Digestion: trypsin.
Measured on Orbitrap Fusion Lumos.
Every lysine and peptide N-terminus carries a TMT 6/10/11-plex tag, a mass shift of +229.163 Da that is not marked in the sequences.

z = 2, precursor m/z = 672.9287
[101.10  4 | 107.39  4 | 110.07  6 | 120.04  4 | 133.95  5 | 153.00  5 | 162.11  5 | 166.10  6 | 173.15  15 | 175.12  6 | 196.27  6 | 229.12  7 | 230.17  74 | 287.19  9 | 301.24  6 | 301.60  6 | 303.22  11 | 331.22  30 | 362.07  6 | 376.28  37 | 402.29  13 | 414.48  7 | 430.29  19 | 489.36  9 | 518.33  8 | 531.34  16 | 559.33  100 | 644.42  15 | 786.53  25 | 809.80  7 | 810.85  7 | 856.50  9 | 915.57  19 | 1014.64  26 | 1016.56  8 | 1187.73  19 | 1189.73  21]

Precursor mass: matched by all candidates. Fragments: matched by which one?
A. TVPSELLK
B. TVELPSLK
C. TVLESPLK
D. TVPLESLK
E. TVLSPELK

Choose B, TVELPSLK. Series b and y, matched ions: 7 for A, 9 for B, 7 for C, 7 for D and 7 for E.

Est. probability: 95%
Fragment assignments: {"229.12": "VE internal", "230.17": "cleaved tag", "303.22": "a1", "331.22": "b1", "376.28": "y1", "402.29": "a2", "430.29": "b2", "489.36": "y2", "531.34": "a3", "559.33": "b3", "786.53": "y5", "856.50": "b6", "915.57": "y6", "1014.64": "y7"}